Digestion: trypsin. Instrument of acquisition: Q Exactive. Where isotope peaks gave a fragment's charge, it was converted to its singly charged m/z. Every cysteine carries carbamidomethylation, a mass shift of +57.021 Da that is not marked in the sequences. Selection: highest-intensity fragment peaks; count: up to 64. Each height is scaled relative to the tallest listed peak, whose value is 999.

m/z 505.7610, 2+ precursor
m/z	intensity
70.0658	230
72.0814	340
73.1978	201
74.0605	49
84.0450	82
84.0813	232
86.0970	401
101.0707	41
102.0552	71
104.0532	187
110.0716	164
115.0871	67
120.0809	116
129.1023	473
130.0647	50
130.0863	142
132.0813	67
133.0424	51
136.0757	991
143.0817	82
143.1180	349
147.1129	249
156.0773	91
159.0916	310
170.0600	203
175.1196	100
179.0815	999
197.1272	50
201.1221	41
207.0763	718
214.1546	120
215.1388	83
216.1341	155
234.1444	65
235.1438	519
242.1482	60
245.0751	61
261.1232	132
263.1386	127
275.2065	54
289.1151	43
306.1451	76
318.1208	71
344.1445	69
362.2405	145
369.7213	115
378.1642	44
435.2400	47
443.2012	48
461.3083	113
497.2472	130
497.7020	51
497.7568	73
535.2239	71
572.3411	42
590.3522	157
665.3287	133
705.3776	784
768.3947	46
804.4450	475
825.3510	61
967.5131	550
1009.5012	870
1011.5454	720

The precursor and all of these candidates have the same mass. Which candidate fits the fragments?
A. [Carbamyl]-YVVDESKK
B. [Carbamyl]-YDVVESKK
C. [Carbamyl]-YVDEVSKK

Option: C; peptide: [Carbamyl]-YVDEVSKK. Matches among the b and y ions: 7 for A, 6 for B and 9 for C.

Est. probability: 0.90
Marked peaks:
179.08 → a1
136.08 → imm(Y)
705.38 → y6
207.08 → b1
804.45 → y7
129.10 → y1-H2O
72.08 → imm(V)
147.11 → y1
84.08 → imm(K-NH3)
590.35 → y5
216.13 → int(SK)
362.24 → y3
130.09 → y1-NH3
497.25 → precursor-NH3++
461.31 → y4
84.05 → imm(E-H2O)
306.15 → b2
102.06 → imm(E)
344.14 → int(VDE)
245.08 → int(DE)
275.21 → y2
572.34 → y5-H2O